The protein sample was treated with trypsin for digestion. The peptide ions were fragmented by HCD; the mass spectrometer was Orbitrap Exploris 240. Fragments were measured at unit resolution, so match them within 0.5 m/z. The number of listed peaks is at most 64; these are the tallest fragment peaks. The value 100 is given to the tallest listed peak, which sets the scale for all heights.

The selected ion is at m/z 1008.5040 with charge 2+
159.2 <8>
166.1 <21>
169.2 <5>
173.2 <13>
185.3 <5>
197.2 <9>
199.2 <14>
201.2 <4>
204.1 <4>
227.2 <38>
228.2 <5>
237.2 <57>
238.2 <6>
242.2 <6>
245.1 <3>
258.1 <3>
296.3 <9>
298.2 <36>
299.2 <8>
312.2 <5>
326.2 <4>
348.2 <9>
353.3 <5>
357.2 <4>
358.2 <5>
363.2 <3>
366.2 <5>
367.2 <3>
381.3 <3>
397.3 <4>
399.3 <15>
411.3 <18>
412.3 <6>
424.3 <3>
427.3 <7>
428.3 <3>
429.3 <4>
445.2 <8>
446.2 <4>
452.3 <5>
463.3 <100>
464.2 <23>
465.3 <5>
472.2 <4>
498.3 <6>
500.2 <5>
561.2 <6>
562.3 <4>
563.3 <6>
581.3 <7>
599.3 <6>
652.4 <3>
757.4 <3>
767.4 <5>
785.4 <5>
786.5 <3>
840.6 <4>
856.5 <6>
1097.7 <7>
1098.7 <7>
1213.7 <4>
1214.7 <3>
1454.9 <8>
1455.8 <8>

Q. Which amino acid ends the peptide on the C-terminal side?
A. M, methionine.

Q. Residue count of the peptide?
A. 18 residues in total.

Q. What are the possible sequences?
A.
- IKPVVDSTWALEDVPEAM(+15.99), 99%

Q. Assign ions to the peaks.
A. W immonium 159.2, y(1) 166.1, y(2) 237.2, b(2) 242.2, y(3)-H2O 348.2, y(3) 366.2, y(4)-H2O 445.2, y(4) 463.3, y(4) isotope 464.2, y(5) 562.3, b(6) 652.4, b(8) 840.6, b(10) 1097.7, b(13) 1454.9, b(13) isotope 1455.8

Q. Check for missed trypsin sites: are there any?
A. Count: 0.

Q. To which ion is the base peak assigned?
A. m/z 463.3 corresponds to y(4), i.e. the last 4 residues (PEAM), charge 1+.

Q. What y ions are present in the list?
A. y1, y2, y3, y4 and y5.

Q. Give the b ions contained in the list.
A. b2, b6, b8, b10 and b13.